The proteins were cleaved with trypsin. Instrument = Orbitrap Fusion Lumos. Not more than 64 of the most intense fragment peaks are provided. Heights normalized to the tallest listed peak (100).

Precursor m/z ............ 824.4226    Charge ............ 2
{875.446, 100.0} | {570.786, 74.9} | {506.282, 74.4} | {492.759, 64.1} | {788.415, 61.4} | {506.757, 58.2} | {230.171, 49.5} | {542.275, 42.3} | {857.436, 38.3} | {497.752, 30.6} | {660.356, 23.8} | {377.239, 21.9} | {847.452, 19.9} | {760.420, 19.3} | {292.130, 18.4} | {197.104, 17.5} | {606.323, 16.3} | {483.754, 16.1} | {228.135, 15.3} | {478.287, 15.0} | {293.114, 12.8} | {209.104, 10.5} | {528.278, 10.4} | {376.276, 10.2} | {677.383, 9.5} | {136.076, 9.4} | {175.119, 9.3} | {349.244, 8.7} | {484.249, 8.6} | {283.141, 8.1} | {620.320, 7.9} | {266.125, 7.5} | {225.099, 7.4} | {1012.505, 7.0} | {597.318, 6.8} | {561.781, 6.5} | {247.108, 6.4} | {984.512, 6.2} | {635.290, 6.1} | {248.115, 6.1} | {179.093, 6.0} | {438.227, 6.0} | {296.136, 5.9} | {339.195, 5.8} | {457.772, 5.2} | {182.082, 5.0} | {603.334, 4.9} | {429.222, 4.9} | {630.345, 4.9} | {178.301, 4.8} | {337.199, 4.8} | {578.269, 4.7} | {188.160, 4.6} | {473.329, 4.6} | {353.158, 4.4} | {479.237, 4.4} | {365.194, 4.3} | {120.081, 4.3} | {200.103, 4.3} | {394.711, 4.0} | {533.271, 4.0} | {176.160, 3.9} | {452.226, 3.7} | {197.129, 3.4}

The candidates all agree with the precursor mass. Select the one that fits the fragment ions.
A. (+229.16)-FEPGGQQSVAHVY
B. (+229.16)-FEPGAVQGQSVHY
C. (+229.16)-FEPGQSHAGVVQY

Pick C, (+229.16)-FEPGQSHAGVVQY. b and y ion matches: 5 for A, 5 for B and 12 for C.

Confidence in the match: confident, 99%
Peak assignments: 182.082 -> y1, 377.239 -> b1, 506.282 -> b2, 603.334 -> b3, 660.356 -> b4, 788.415 -> b5, 875.446 -> b6, 1012.505 -> b7, 506.757 -> b7++, 542.275 -> b8++, 570.786 -> b9++, 620.320 -> b10++, 292.130 -> y2-H2O, 293.114 -> y2-NH3, 857.436 -> b6-H2O, 497.752 -> b7-H2O++, 533.271 -> b8-H2O++, 561.781 -> b9-H2O++, 349.244 -> a1, 478.287 -> a2, 760.420 -> a5, 847.452 -> a6, 984.512 -> a7, 197.104 -> SH-CO internal, 209.104 -> HA internal, 225.099 -> SH internal, 228.135 -> VQ internal, 266.125 -> HAG internal, 283.141 -> PGQ internal, 296.136 -> SHA internal, 353.158 -> QSH internal, 365.194 -> HAGV internal, 578.269 -> PGQSHA internal, 120.081 -> immonium F, 136.076 -> immonium Y, 230.171 -> intact tag